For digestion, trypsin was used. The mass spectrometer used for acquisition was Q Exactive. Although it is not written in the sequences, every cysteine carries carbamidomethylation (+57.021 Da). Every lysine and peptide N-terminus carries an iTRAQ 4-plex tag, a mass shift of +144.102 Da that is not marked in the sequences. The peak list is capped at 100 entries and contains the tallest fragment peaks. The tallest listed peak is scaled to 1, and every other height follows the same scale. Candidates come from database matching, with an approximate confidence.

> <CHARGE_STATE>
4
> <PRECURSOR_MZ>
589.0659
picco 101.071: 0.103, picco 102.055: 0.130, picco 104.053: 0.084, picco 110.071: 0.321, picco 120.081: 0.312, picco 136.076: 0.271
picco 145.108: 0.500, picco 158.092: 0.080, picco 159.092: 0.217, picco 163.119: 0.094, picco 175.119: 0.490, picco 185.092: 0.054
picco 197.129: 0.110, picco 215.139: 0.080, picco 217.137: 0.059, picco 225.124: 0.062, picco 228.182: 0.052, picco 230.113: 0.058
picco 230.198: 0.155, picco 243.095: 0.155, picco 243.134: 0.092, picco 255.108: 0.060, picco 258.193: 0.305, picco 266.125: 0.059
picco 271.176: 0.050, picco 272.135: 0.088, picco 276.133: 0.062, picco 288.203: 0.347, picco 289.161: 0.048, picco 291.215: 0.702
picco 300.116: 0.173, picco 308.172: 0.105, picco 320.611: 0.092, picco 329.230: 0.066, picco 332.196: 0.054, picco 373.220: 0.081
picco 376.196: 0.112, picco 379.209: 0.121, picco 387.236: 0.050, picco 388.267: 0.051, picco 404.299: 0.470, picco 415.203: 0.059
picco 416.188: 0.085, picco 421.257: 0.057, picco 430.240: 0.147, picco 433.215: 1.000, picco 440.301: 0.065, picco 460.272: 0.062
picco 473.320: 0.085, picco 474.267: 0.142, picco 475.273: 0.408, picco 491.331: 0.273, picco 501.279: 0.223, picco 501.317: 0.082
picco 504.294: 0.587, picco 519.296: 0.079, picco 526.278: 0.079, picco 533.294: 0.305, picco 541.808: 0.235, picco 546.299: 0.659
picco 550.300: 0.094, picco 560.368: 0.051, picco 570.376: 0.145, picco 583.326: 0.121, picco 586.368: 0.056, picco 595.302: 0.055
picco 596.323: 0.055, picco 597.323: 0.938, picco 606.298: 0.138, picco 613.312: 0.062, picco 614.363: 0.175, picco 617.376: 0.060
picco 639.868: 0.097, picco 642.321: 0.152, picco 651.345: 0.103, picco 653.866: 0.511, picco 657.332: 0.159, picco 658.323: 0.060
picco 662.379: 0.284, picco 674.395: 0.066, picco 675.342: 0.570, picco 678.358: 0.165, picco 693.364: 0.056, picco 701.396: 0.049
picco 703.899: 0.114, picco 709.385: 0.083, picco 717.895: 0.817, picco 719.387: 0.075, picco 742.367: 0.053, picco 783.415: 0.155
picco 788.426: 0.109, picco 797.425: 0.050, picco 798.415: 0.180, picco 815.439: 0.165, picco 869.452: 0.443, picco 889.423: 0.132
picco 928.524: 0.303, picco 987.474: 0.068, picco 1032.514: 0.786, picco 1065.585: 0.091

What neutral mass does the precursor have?
Taking the proton mass 1.00728 off the m/z and then multiplying by 4 gives 2352.234 Da.

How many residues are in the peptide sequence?
Residues: 19.

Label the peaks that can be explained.
y1 = 175.119, y2 = 289.161, y3 = 376.196, y4 = 433.215, y5 = 546.299, y6 = 675.342, y7 = 788.426, b1 = 258.193, b2 = 387.236, b3 = 501.279, b4 = 614.363, b5 = 701.396, b6 = 815.439, b7 = 928.524, b8 = 1065.585, b8²⁺ = 533.294, b9²⁺ = 597.323, b10²⁺ = 653.866, b11²⁺ = 717.895, b12²⁺ = 783.415, y1-NH3 = 158.092, y2-NH3 = 272.135, y4-H2O = 415.203, y4-NH3 = 416.188, y6-H2O = 657.332, b6-H2O = 797.425, b6-NH3 = 798.415, b11-NH3²⁺ = 709.385, a1 = 230.198, a4 = 586.368, internal LE-CO = 215.139, internal LE-H2O = 225.124, internal LE = 243.134, internal HQ = 266.125, internal LHQ = 379.209, imm(Q) = 101.071, imm(E) = 102.055, imm(M) = 104.053, imm(H) = 110.071, whole tag = 145.108

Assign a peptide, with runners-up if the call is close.
IENISNLHQLQMLELGSNR - very strong

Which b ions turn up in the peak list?
b1, b2, b3, b4, b5, b6, b7, b8, b9, b10, b11 and b12.

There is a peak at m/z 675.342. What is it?
You are looking at y6 at m/z 675.342, which corresponds to the last 6 residues (ELGSNR), charge 1+.

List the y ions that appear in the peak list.
y1, y2, y3, y4, y5, y6 and y7.